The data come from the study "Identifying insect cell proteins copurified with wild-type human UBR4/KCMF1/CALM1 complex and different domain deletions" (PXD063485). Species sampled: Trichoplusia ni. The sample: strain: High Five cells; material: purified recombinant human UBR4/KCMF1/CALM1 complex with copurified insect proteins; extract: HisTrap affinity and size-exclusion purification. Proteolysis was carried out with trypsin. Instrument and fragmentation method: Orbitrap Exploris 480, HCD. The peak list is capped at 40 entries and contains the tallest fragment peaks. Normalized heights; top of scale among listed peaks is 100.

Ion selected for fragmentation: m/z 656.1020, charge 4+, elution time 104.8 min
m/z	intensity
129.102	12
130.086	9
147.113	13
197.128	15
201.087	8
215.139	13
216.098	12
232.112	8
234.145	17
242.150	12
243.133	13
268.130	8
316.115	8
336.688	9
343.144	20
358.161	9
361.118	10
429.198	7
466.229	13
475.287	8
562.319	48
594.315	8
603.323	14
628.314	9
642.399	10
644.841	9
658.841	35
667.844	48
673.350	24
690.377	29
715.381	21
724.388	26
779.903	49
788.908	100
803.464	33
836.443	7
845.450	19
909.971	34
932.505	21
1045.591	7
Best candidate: [Carbamidomethyl]-EVTQLRHGVQELEIELQSQLSK (0.35); E[Carbamidomethyl]VTQLRHGVQELEIELQSQLSK (0.20); EVTQLRH[Carbamidomethyl]GVQELEIELQSQLSK (0.10)
Ion assignments (top candidate):
129.102	y1-H2O
130.086	y1-NH3
147.113	y1
215.139	internal EL-CO
216.098	internal QS
234.145	y2
242.150	internal QL
243.133	internal EL
268.130	b2-H2O
336.688	y6-H2O 2+
475.287	y4
562.319	y5
594.315	b10-H2O 2+
603.323	b10 2+
658.841	b11-H2O 2+
667.844	b11 2+
673.350	y6-NH3
690.377	y6
715.381	b12-H2O 2+
724.388	b12 2+
779.903	b13-H2O 2+
788.908	b13 2+
803.464	y7
836.443	b14-H2O 2+
845.450	b14 2+
909.971	b15 2+
932.505	y8
1045.591	y9